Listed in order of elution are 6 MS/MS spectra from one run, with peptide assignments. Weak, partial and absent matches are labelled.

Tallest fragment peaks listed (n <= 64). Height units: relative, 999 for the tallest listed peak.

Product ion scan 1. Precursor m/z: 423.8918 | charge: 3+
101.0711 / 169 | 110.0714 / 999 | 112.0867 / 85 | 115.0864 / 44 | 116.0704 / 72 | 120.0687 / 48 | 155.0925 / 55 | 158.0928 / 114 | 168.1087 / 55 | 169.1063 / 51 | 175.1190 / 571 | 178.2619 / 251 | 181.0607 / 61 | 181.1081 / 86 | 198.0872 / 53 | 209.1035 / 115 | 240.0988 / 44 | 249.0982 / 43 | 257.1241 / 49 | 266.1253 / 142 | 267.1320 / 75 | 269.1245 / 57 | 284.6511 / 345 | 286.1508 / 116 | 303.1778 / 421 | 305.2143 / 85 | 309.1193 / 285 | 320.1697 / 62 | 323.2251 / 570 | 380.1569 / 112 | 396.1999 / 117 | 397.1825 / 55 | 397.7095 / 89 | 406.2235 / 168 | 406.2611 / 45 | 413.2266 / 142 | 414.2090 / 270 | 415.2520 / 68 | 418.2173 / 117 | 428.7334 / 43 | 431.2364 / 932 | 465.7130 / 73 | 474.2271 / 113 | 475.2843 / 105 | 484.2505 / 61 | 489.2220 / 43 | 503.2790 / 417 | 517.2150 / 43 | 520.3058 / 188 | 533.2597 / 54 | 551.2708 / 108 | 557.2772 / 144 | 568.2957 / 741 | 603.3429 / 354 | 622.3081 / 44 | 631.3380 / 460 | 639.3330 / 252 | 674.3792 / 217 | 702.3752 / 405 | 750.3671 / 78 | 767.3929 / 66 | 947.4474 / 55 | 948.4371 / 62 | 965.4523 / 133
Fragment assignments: immonium H (110.0714), y(3) (431.2364), y(4) (568.2957), y(1) (175.1190), b(3) (631.3380), y(2) (303.1778), b(2) (503.2790), b(4) (702.3752), a(3) (603.3429), y(4)²⁺ (284.6511), y(3)-NH3 (414.2090), y(5) (639.3330), a(4) (674.3792), immonium Q (101.0711), y(3)-H2O (413.2266), internal HQ (266.1253), prec-NH3³⁺ (418.2173), y(2)-NH3 (286.1508), internal AH (209.1035), y(1)-NH3 (158.0928), y(4)-NH3 (551.2708), a(2) (475.2843), internal AH-CO (181.1081), immonium R-NH3 (112.0867), cleaved tag (305.2143), y(6)-NH3 (750.3671), y(6) (767.3929), y(5)²⁺ (320.1697), b(6)²⁺ (484.2505), internal QQ (257.1241), y(5)-NH3 (622.3081)
Best candidate: (+304.21)-Q(-17.03)SQAHQQR
Confidence in the match: 0.50
Next best: (+304.21)-QSQ(-17.03)AHQQR (0.20)
The site of the modification is ambiguous.

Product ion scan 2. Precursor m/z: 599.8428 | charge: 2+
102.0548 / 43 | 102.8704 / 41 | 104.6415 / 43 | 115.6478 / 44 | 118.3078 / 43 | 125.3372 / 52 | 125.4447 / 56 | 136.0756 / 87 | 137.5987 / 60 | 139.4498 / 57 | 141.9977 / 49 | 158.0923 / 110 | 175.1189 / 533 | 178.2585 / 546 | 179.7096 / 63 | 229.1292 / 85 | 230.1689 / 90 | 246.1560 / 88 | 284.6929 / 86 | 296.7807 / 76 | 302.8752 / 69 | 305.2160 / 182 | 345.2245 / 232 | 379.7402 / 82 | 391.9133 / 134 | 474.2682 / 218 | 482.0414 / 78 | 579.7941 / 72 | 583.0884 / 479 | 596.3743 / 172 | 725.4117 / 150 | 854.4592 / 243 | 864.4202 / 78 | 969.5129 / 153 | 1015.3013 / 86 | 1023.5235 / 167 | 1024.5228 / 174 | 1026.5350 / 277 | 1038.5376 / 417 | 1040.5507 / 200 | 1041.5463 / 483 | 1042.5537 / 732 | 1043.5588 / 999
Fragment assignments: y(1) (175.1189), b(4) (854.4592), y(3) (345.2245), y(4) (474.2682), cleaved tag (305.2160), b(2) (596.3743), b(3) (725.4117), y(1)-NH3 (158.0923), y(2) (246.1560), immonium Y (136.0756), y(2)-NH3 (229.1292), immonium E (102.0548)
Best candidate: K(+304.21)YEEVAR
Confidence in the match: 0.70
Next best: (+304.21)-KYEEVAR (0.05)
The site of the modification is ambiguous.

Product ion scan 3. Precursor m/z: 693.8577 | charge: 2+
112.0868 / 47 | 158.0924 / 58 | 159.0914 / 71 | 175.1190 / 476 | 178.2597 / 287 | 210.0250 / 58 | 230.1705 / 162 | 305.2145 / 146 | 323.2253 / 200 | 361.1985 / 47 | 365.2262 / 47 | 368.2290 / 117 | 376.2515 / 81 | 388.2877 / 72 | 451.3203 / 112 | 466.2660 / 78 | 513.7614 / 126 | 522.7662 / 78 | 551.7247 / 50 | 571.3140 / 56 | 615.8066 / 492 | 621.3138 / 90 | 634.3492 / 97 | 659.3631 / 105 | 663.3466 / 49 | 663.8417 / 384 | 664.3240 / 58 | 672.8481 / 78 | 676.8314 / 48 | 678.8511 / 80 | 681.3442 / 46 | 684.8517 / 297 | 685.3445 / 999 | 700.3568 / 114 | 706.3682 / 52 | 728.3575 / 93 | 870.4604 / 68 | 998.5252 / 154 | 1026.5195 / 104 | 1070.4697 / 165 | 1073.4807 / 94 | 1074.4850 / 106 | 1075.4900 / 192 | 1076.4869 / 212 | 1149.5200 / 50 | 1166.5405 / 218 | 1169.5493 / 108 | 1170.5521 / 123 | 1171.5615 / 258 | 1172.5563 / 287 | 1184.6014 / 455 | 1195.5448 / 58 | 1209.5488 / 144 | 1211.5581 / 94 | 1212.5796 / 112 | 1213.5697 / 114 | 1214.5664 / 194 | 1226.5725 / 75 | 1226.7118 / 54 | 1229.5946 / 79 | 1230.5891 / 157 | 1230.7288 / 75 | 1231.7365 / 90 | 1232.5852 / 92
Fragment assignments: prec-NH3²⁺ (685.3445), y(1) (175.1190), prec-H2O²⁺ (684.8517), a(7) (998.5252), cleaved tag (305.2145), a(4) (700.3568), y(5) (659.3631), b(7) (1026.5195), b(4) (728.3575), b(1) (376.2515), immonium W (159.0914), y(1)-NH3 (158.0924), y(2) (361.1985), immonium R-NH3 (112.0868)
Best candidate: (+304.21)-ANSEVAQWR plus a sodium ion in place of a proton (+21.982 Da), site not determined
Confidence in the match: 0.45

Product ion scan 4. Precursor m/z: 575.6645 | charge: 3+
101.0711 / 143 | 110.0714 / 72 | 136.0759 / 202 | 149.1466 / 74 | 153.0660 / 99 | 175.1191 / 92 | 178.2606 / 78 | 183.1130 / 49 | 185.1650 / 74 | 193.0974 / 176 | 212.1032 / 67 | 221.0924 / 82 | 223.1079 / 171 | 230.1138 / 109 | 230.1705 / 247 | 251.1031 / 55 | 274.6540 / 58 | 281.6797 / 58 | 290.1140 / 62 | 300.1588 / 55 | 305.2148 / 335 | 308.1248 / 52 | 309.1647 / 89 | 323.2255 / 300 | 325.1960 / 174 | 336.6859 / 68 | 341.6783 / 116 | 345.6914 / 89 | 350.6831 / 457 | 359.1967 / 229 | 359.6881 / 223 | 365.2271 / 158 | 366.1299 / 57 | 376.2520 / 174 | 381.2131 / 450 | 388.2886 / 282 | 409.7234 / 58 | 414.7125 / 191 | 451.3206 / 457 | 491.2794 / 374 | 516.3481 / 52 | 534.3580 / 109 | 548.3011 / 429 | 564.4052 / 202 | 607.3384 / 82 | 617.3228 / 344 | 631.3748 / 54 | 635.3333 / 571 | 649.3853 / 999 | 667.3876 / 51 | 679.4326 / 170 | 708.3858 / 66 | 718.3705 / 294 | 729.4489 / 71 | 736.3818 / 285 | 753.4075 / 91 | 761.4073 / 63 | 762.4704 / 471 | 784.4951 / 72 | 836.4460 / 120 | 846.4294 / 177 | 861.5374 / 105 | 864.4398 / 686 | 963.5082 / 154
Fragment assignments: y(3) (649.3853), b(6) (864.4398), b(4) (635.3333), y(4) (762.4704), y(1) (451.3206), b(3) (548.3011), b(2) (491.2794), b(4)-H2O (617.3228), cleaved tag (305.2148), b(5)-H2O (718.3705), b(5) (736.3818), b(6)-H2O (846.4294), y(3)²⁺ (325.1960), b(1) (376.2520), b(7) (963.5082), immonium Q (101.0711), a(6) (836.4460), internal TQ (230.1138), y(2) (534.3580), y(5) (861.5374), a(4) (607.3384), internal TQ-H2O (212.1032), a(5) (708.3858), y(3)-H2O (631.3748), y(2)-H2O (516.3481)
Best candidate: (+304.21)-ADGSTQVIDT(-18.01)K(+304.21)
Confidence in the match: 0.85
Next best: (+304.21)-ADGSTQVID(-18.01)TK(+304.21) (0.05)
The site of the modification is ambiguous.
Explained intensity: 57%; Bonds covered: 10 of 10; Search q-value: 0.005; Protein's organism: Mus musculus

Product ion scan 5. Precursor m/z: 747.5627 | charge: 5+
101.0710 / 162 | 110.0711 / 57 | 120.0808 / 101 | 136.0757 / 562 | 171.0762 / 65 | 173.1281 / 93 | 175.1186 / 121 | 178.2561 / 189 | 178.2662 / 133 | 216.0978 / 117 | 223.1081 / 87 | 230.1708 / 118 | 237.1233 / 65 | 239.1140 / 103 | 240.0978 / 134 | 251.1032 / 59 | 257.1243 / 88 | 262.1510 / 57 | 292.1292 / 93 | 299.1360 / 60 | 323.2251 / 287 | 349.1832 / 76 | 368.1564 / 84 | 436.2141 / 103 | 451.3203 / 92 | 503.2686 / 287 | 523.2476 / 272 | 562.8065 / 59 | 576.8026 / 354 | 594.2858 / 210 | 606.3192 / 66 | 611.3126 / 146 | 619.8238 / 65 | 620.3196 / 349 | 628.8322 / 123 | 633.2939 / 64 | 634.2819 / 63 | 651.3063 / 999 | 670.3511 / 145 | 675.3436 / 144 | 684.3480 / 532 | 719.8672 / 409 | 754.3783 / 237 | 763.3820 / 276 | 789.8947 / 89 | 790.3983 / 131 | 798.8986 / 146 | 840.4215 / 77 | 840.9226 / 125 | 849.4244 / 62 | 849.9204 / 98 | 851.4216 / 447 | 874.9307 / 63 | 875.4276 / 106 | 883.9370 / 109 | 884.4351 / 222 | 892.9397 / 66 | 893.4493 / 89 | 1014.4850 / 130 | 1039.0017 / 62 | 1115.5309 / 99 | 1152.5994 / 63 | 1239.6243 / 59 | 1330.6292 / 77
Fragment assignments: y(7) (651.3063), immonium Y (136.0757), b(9)²⁺ (684.3480), y(9) (851.4216), b(10)²⁺ (719.8672), b(7)²⁺ (576.8026), b(8)²⁺ (620.3196), b(6)²⁺ (503.2686), b(11)²⁺ (763.3820), y(5) (523.2476), b(11)-H2O²⁺ (754.3783), b(14)-NH3²⁺ (884.4351), y(6) (594.2858), immonium Q (101.0710), b(8)-H2O²⁺ (611.3126), b(12)²⁺ (798.8986), b(9)-H2O²⁺ (675.3436), b(12)-H2O²⁺+i (790.3983), y(10) (1014.4850), b(13)-H2O²⁺+i (840.9226), y(1) (175.1186), internal SQ (216.0978), b(14)-H2O²⁺ (883.9370), y(4) (436.2141), immonium F (120.0808), y(11) (1115.5309), b(13)²⁺+i (849.9204), internal YQ (292.1292), b(12)-H2O²⁺ (789.8947), b(14)²⁺+i (893.4493), internal QQ (257.1243), internal SY-CO (223.1081), b(13)-H2O²⁺ (840.4215), y(13) (1330.6292), y(3) (349.1832), b(14)²⁺ (892.9397), y(7)-H2O (633.2939), y(7)-NH3 (634.2819), b(7) (1152.5994), b(13)²⁺ (849.4244), internal SY (251.1032), b(8) (1239.6243), y(2) (262.1510)
Best candidate: (+304.21)-RQESEAFSQASATSYQQQASQTYSLGASSSSR isolated at M+1
Confidence in the match: 0.95
Explained intensity: 79%; Bonds covered: 20 of 31; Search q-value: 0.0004; Protein's organism: Mus musculus

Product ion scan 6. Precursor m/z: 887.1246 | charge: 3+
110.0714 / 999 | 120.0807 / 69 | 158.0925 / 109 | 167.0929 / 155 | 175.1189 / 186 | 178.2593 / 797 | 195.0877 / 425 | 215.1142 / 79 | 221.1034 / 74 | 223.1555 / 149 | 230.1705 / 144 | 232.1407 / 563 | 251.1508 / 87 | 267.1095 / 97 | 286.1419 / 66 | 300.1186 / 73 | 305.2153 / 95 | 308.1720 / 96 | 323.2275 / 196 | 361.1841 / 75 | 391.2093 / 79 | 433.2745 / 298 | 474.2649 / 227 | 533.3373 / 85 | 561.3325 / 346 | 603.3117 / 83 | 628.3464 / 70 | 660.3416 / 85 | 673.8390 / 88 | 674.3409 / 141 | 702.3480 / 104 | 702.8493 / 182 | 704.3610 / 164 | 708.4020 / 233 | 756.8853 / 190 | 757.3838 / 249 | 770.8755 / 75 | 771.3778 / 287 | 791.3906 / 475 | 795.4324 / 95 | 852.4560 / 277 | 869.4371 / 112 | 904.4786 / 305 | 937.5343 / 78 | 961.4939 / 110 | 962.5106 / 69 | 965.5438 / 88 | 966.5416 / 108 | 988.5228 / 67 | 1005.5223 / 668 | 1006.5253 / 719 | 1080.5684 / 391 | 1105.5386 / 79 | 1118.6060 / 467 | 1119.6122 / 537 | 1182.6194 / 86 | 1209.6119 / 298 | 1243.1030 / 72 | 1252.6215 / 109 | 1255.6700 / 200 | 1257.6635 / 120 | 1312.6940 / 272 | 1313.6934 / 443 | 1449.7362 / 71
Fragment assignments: immonium H (110.0714), y(9)+i (1006.5253), y(9) (1005.5223), y(2) (232.1407), y(10)+i (1119.6122), y(7) (791.3906), y(10) (1118.6060), y(12)+i (1313.6934), internal HG (195.0877), b(7) (1080.5684), b(2) (561.3325), y(8) (904.4786), b(8) (1209.6119), b(1) (433.2745), b(11)²⁺+i (771.3778), b(5) (852.4560), y(12) (1312.6940), b(3) (708.4020), y(4) (474.2649), y(11) (1255.6700), y(1) (175.1189), b(10)²⁺+i (702.8493), y(6) (704.3610), internal HG-CO (167.0929), internal HL-CO (223.1555), b(9)²⁺+i (674.3409), b(13)-NH3²⁺ (869.4371), y(1)-NH3 (158.0925), b(6)+i (966.5416), b(10)²⁺ (702.3480), internal EH (267.1095), internal GHL (308.1720), cleaved tag (305.2153), b(4) (795.4324), b(6) (965.5438), b(9)²⁺ (673.8390), internal HL (251.1508), a(2) (533.3373), y(5) (603.3117), y(2)-NH3 (215.1142), y(3) (361.1841), b(11)²⁺ (770.8755), y(13) (1449.7362), immonium F (120.0807), internal GID (286.1419)
Best candidate: (+304.21)-QQFSGIDEHGHLTISTELEGR isolated at M+1
Confidence in the match: 0.99
Explained intensity: 80%; Bonds covered: 20 of 20; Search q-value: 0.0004; Protein's organism: Mus musculus

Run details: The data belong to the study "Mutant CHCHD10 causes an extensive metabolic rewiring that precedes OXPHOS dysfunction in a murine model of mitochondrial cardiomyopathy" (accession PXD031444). Organism: Mus musculus. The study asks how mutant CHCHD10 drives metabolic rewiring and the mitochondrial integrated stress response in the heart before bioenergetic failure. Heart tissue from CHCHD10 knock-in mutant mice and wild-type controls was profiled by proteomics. Experimental condition: material: heart. The proteins underwent trypsin digestion. The fragmentation method was HCD, and the measurements were made on Orbitrap Fusion Lumos.